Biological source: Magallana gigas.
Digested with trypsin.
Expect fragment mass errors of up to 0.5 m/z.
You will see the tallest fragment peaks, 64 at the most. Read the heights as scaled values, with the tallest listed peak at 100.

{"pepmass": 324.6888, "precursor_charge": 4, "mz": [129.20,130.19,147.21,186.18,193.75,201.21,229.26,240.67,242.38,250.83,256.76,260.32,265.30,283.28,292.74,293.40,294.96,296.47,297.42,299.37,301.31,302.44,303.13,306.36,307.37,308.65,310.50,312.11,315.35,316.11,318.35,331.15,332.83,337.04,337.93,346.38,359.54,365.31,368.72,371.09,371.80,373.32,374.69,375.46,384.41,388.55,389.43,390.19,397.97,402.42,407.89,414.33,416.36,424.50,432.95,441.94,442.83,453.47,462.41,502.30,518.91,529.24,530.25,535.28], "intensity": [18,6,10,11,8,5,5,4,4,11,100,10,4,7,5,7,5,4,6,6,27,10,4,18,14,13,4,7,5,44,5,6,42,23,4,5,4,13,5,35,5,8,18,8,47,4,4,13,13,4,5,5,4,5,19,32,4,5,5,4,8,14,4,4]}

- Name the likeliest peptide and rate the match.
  {"GKDIDHKEIIK": 0.99}

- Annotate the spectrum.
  [(129.20, "y1-H2O"), (147.21, "y1"), (186.18, "b2"), (260.32, "y2"), (301.31, "b3"), (316.11, "y5++"), (332.83, "y8+++"), (371.09, "y9+++"), (373.32, "y3"), (384.41, "y6++"), (397.97, "b7++"), (414.33, "b4"), (432.95, "y7-H2O++"), (441.94, "y7++"), (502.30, "y4"), (529.24, "b5"), (530.25, "b5 iso1")]